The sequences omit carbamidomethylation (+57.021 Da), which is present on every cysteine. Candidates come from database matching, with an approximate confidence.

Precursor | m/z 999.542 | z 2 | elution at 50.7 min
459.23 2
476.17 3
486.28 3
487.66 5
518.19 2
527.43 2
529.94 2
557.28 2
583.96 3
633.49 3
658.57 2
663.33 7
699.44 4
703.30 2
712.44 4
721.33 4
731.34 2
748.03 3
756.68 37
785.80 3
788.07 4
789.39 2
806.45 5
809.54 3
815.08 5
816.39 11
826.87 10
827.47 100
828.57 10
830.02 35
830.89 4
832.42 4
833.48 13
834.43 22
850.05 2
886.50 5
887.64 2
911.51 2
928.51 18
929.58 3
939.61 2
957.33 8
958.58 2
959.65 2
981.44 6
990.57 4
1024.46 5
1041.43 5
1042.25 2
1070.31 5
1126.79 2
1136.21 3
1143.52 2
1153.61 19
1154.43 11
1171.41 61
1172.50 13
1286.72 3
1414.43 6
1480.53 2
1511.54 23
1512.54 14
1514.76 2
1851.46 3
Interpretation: LIIFPGANMLTPPDELEK (very strong)
Modifications: none
Calculated monoisotopic mass: 1997.0544 Da
Share of listed intensity explained: 67%
Bonds covered: 9 of 17
From protein: Deoxyribokinase (rbsK, A0A1F2PL08)
Residues: 108-125
Species: Acetobacterium wieringae
Neutral mass: 1997.069 Da
Residues the ladder does not order: G6-A7, N8-M9, P12-D14, E15-K18
Identified fragments: 518.19 -> y4, 827.47 -> y7, 928.51 -> y8, 1041.43 -> y9, 1286.72 -> y11, 1414.43 -> y13, 1511.54 -> y14, 756.68 -> y14(2+), 830.02 -> y15(2+), 886.50 -> y16(2+), 957.33 -> b9, 1070.31 -> b10, 1171.41 -> b11, 1024.46 -> y9-17, 1153.61 -> b11-18, 459.23 -> a4, 1143.52 -> a11, 990.57 -> parent-18(2+), 828.57 -> y7 isotope, 929.58 -> y8 isotope, 1042.25 -> y9 isotope, 1154.43 -> b11-18 isotope, 1512.54 -> y14 isotope

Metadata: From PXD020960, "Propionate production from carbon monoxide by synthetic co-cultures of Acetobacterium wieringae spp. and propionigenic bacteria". Species listed for the study: Acetobacterium wieringae and Anaerotignum neopropionicum DSM 3847. Conditions of this sample: strain: Acetobacterium wieringae strain JM + Anaerotignum neopropionicum DSM 3847; material: cell pellet; treatment: carbon monoxide with 20 mM acetate; medium: basal medium with 1 mM formate, 0.1 g/L yeast extract, 20 mM acetate, CO/N2/CO2 (50:30:20) headspace; time: day 15; extract: SDS lysate, in-gel trypsin digest; fraction: gel slice 3. The digest was prepared with trypsin. Setup: LTQ Orbitrap, CID. Fragment masses are of low resolution, good to about 0.5 m/z.